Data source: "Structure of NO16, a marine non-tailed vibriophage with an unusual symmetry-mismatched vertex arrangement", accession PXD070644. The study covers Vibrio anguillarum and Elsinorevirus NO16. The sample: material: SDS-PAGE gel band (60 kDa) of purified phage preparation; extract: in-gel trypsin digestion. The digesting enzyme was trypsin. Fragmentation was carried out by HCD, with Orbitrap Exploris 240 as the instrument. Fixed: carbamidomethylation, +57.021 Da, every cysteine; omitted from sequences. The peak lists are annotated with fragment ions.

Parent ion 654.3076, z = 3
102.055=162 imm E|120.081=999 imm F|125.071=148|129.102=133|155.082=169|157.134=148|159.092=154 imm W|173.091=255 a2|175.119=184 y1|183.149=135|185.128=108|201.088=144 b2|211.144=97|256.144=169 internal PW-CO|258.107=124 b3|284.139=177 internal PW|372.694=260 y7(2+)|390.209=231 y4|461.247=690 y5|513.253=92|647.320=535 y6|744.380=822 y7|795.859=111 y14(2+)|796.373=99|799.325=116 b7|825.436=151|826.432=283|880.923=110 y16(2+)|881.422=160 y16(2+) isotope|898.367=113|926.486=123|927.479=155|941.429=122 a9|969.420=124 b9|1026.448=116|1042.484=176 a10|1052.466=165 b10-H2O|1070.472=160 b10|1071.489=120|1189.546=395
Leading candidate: AEGINYEVATFPWAASGR + a sodium ion in place of a proton (+21.982 Da) (site open)
Estimated probability: 90%
Protein match: Dihydrolipoyl dehydrogenase (lpdA, A0A191W1L6); Organism: Vibrio anguillarum; Observed mass: 1959.901 Da